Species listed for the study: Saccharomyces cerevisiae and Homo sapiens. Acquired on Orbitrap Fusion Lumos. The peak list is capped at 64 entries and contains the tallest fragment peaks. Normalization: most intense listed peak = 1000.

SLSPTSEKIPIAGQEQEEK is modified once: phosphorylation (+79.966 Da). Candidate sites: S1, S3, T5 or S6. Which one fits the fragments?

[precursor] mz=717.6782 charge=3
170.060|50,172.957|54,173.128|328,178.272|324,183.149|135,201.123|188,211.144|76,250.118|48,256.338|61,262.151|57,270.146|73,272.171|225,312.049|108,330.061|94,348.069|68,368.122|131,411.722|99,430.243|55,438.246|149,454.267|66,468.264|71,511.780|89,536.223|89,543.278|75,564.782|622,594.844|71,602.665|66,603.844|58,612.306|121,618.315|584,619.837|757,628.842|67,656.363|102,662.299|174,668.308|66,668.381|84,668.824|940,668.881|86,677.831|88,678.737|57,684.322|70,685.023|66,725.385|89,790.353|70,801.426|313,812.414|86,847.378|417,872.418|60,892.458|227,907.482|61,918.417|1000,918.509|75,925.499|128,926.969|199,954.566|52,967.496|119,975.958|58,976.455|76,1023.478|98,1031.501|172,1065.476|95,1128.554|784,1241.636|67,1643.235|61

Ion evidence (b2 at 201.123 and y17++ at 975.958) fits S3, not S1. S3 accounts for b3 at 368.122 and y16++ at 892.458, which T5 cannot do. With the modification on S3 there is a fit to b3 at 368.122 and y16++ at 892.458; with it on S6 there is not. The position is S3, as in SLS[Phospho]PTSEKIPIAGQEQEEK.

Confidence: very high
Fragment matches:
a2	173.128
int(IP-CO)	183.149
b2	201.123
int(IP)	211.144
b3-H3PO4	270.146
b3	368.122
b10-H3PO4++	511.780
int(PTSEK)	543.278
y10++	564.782
b12-H3PO4++	603.844
int(PTSEKI)	656.363
y5	662.299
b7-H3PO4	684.322
parent-H3PO4+++	685.023
y6	790.353
b8-H3PO4	812.414
y7	847.378
y16++	892.458
y8	918.417
b9-H3PO4	925.499
y17-H3PO4++	926.969
y17++	975.958
y17++ isotope	976.455
b9	1023.478
y9	1031.501
y10	1128.554
y11	1241.636